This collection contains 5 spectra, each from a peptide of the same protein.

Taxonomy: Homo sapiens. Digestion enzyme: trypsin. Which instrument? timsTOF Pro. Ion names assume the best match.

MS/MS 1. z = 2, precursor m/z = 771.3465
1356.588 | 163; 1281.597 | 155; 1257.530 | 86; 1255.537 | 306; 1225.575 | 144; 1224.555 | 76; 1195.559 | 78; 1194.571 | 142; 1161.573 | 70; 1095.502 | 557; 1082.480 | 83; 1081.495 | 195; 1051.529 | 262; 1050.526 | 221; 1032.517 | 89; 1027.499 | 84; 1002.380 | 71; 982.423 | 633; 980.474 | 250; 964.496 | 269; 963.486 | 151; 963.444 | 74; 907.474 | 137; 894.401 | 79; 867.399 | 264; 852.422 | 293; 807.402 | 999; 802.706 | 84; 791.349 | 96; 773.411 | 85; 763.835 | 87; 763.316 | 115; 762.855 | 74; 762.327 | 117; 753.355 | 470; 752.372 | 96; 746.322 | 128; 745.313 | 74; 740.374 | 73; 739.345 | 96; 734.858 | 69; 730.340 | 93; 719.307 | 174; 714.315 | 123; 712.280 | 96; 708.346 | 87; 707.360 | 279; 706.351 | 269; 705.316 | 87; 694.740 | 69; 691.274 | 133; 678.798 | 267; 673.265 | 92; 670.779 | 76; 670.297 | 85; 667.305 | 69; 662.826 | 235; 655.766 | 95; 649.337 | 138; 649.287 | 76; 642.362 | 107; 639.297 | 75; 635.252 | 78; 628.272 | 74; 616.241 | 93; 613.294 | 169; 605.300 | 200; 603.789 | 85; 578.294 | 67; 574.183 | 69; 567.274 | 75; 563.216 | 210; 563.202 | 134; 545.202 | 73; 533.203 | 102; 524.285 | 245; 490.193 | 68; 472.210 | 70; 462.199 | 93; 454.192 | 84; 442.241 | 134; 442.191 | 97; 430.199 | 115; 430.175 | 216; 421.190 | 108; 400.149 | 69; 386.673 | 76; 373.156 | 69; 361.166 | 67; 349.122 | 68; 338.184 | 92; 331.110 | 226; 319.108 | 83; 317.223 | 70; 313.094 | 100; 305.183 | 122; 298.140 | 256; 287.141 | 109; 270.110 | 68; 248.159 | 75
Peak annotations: y2 +TK at 248.16 | y3 +G at 305.18 | y4 +H at 442.24 | y5 +Y at 605.30 | y6 +F at 752.37 | y7 +D at 867.40 | y8 +D at 982.42 | y9 +V at 1081.50 | y10 +C(+71.04) at 1255.54 | y10 2+ at 628.27 | y11 +T at 1356.59 | y11 2+ at 678.80 | y12 2+ +A at 714.32 | y12-H2O 2+ at 705.32 | b3-NH3 at 270.11 | precursor-H2O 2+ at 762.33 | int TC(+71.04)VD at 490.19
Putative peptide: NATC(+71.04)VDDFYHGTK (0.99)

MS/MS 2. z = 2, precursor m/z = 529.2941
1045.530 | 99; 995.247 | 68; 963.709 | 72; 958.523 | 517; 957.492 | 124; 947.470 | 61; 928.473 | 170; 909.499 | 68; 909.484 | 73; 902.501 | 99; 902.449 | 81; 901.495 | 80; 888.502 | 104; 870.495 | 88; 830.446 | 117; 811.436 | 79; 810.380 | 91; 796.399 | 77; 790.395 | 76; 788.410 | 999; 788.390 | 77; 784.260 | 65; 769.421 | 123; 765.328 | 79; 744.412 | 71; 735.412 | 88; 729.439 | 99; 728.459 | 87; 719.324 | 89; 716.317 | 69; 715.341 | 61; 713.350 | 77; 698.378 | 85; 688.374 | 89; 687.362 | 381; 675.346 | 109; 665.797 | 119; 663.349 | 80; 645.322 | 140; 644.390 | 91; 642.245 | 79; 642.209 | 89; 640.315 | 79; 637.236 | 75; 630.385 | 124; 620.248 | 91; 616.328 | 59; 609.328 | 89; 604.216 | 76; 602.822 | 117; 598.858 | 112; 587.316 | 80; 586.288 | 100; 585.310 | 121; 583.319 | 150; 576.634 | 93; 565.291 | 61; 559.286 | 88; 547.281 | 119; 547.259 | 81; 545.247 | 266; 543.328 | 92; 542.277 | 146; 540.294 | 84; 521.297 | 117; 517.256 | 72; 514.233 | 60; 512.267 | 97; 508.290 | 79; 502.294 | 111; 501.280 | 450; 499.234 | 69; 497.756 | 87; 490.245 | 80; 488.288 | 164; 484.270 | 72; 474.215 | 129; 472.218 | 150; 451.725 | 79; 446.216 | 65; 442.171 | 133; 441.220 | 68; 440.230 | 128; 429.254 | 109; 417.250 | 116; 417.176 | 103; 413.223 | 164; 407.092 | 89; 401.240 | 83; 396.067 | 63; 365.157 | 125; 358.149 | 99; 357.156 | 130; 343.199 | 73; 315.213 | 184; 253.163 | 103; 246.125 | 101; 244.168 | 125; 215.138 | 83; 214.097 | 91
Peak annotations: y2 +PK at 244.17 | y4 +WA at 501.28 | y5 +W at 687.36 | y6 +T at 788.41 | y7 +I at 901.50 | y8 +G at 958.52 | int TWW at 474.22
Putative peptide: VGITWWAPK (0.99)

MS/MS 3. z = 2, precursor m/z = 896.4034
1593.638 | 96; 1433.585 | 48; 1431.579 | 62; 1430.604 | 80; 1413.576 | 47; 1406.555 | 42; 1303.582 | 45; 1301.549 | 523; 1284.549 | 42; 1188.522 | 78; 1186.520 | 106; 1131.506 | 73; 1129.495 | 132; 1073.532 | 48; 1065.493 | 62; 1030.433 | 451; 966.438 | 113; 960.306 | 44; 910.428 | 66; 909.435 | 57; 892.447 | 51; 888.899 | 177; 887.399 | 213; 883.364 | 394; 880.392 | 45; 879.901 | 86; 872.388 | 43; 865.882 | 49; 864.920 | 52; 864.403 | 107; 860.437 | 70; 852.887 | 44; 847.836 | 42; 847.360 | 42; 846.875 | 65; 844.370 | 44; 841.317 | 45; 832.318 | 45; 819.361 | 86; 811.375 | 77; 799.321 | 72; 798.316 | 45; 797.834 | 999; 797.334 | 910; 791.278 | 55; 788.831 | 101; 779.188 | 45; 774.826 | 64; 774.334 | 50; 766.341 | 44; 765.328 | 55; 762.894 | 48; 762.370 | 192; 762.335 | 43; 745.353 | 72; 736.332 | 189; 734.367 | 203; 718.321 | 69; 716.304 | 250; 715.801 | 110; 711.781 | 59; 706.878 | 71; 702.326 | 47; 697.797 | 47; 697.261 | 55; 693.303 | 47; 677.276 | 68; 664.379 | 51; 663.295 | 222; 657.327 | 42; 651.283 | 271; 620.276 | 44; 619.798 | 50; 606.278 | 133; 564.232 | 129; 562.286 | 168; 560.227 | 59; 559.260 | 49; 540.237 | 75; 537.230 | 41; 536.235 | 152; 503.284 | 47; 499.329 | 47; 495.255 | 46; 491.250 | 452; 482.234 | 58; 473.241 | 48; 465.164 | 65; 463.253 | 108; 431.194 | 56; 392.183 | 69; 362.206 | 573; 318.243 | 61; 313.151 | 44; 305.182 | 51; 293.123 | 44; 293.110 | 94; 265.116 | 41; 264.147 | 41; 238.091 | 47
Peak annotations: y3 +TGK at 305.18 | y6 +AEG at 562.29 | y7 +C(+71.04) at 736.33 | y8 +M(+15.99) at 883.36 | y9 +F at 1030.43 | y10 +V at 1129.50 | y11 +G at 1186.52 | y12 2+ +N(+0.98) at 651.28 | y13 2+ +E at 715.80 | y14 +Y at 1593.64 | y14 2+ at 797.33 | y15 2+ +V at 846.88 | b3 +VVY at 362.21 | b4 +E at 491.25 | b5 +N(+0.98) at 606.28 | b6 +G at 663.30 | b7 +V at 762.37 | b8 +F at 909.44 | b11 +M(+15.99)C(+71.04)A at 1301.55 | b12 +E at 1430.60 | y7-H2O at 718.32 | y9-CH4SO at 966.44 | y14-CH4SO 2+ at 765.33 | y14-NH3 2+ at 788.83 | b4-H2O at 473.24 | b7-NH3 at 745.35 | b11-NH3 at 1284.55 | b12-NH3 at 1413.58 | a4 at 463.25 | precursor-CH4SO 2+ at 864.40 | precursor-H2O 2+ at 887.40 | int VYE at 392.18 | int YEN(+0.98)G at 465.16 | y14 2+ isotope at 797.83
Putative peptide: VVYEN(+0.98)GVFM(+15.99)C(+71.04)AEGTGK (0.99)

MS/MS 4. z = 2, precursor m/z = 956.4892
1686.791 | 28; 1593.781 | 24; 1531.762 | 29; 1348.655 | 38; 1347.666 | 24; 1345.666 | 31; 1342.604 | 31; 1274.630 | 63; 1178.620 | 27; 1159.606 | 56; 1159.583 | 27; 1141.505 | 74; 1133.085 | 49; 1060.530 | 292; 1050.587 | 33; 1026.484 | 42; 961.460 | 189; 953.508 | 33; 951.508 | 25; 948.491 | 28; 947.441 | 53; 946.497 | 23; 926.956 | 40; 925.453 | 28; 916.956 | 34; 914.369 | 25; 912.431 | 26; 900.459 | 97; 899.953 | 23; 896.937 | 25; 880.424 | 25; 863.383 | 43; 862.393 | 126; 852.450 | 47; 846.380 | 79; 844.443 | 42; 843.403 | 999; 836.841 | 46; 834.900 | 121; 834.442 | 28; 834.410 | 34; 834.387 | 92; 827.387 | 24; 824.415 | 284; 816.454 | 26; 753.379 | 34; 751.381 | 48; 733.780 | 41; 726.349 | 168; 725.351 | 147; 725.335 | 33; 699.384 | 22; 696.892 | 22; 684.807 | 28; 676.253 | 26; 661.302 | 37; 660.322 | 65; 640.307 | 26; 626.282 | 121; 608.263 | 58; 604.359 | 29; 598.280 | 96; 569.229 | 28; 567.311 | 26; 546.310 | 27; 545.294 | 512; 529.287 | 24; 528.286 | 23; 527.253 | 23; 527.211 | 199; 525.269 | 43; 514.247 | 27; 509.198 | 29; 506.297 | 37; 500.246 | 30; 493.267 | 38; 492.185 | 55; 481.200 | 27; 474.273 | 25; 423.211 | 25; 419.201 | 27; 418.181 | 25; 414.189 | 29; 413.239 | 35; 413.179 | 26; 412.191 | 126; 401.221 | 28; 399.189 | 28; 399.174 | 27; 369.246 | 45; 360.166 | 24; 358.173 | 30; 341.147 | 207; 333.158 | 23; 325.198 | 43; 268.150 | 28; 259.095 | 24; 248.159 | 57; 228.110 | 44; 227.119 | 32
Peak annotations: y2 +TK at 248.16 | y5 +PEA at 545.29 | y6 +D at 660.32 | y7 +W(+15.99) at 862.39 | y8 +V at 961.46 | y9 +V at 1060.53 | y10 +V at 1159.61 | y11 +D at 1274.63 | y12 +A at 1345.67 | y16 2+ at 843.40 | y17 2+ +I at 899.95 | b6 at 567.31 | b8 +AD at 753.38 | b9 +V at 852.45 | b10 +V at 951.51 | b11 +V at 1050.59 | b15 at 1593.78 | y16-H2O 2+ at 834.41 | y16-NH3 2+ at 834.90 | b9-H2O at 834.44 | int PGAD at 341.15 | int PEAT at 399.19 | int VVW(+15.99) at 401.22 | int DVVV at 413.24 | int PGADAD at 527.21
Putative peptide: IIPGADADVVVW(+15.99)DPEATK (0.90)

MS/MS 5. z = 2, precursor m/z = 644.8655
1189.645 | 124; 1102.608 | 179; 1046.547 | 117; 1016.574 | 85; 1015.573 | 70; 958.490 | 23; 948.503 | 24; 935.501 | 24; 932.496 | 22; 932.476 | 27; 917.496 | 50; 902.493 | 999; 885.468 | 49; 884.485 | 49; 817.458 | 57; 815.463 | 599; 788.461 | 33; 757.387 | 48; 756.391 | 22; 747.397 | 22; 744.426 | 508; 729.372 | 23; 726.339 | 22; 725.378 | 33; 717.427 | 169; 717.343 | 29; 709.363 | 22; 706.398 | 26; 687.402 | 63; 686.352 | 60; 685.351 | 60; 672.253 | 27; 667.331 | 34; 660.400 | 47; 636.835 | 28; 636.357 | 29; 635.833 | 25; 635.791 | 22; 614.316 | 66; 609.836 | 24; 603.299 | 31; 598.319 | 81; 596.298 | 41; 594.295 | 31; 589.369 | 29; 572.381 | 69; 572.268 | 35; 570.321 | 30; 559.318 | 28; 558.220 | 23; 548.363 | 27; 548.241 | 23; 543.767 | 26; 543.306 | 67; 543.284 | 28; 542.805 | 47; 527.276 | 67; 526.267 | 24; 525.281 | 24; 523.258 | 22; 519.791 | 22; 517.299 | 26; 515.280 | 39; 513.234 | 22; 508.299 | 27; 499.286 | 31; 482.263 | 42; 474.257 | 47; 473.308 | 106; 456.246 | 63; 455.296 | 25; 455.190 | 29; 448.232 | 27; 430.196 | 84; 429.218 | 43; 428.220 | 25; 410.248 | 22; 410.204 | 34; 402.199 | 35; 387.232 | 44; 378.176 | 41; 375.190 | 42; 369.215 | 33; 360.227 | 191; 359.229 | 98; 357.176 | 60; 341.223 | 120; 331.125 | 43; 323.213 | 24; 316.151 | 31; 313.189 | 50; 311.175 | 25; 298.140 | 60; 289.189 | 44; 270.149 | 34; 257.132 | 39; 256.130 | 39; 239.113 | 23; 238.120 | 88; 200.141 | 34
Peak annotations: y3 +AAK at 289.19 | y4 +A at 360.23 | y5 +I at 473.31 | y6 +V at 572.38 | y7 +D at 687.40 | y8 +G at 744.43 | y9 +A at 815.46 | y10 +S at 902.49 | y11 +I at 1015.57 | y11 2+ at 508.30 | y12 +S at 1102.61 | y13 +S at 1189.65 | b5 at 474.26 | b8 +AGD at 717.34 | y2-H2O at 200.14 | y10-H2O at 884.49 | y10-NH3 at 885.47 | y11-H2O 2+ at 499.29 | y12-H2O 2+ at 542.81 | y12-NH3 2+ at 543.31 | b3-H2O at 256.13 | b4-H2O at 369.22 | b5-H2O at 456.25 | b6-H2O at 527.28 | precursor-NH3 2+ at 636.36 | int SAGD at 331.13 | int SSIS at 375.19 | y11 isotope at 1016.57
Putative peptide: VSSISAGDVIAAAK (0.99)

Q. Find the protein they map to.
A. Dihydropyrimidinase-related protein 5 (DPYSL5, Q9BPU6).

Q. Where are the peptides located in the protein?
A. NATCVDDFYHGTK (75-87), VGITWWAPK (132-140), VSSISAGDVIAAAK (248-261), IIPGADADVVVWDPEATK (394-411), VVYENGVFMCAEGTGK (445-460).

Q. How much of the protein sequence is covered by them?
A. The sequence coverage is 70 of 564 residues, equal to 12%.